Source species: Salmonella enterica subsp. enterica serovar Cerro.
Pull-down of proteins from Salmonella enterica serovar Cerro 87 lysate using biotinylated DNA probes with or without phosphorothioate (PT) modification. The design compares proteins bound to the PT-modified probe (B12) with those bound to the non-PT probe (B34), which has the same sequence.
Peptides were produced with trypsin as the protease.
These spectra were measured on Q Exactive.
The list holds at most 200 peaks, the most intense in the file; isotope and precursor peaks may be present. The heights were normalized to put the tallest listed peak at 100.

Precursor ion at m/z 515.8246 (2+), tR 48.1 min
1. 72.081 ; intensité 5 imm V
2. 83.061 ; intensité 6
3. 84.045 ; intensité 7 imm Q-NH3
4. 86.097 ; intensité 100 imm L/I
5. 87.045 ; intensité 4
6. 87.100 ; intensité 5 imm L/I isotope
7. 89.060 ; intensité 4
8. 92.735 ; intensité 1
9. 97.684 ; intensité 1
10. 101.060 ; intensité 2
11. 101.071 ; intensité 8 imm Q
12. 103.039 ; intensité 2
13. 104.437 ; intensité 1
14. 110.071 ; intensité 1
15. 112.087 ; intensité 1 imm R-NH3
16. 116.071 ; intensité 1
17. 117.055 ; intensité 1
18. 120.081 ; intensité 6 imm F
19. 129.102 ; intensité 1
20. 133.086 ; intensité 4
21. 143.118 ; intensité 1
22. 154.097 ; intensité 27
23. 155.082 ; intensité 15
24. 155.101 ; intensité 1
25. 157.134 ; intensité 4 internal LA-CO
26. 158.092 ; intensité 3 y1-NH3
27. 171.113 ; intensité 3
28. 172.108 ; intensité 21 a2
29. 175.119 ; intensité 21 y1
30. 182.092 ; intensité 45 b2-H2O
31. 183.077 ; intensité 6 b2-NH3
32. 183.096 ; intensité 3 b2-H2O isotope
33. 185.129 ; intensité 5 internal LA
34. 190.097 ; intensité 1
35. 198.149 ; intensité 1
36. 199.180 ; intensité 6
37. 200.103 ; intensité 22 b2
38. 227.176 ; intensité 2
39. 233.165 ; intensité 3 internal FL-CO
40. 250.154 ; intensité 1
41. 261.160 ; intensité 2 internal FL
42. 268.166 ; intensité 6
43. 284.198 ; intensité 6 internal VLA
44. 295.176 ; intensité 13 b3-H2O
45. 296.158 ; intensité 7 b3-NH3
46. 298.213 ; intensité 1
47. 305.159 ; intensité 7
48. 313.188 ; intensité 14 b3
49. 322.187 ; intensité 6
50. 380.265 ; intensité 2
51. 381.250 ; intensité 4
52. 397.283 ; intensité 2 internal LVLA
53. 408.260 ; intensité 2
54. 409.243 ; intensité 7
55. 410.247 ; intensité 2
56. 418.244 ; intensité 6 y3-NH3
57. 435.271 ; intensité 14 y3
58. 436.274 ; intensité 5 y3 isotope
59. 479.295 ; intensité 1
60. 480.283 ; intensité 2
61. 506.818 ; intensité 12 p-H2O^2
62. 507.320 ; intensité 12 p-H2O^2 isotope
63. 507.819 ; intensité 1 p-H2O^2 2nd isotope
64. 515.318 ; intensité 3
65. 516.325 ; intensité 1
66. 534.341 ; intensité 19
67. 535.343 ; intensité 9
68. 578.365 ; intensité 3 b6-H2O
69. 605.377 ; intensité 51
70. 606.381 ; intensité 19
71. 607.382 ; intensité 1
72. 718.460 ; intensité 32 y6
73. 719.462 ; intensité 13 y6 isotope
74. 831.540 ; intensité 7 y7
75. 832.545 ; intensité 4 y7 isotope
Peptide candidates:
1) AQLVLAFLR (0.65)
2) AQLLVAFLR (0.25)
Two adjacent residues could be the other way round.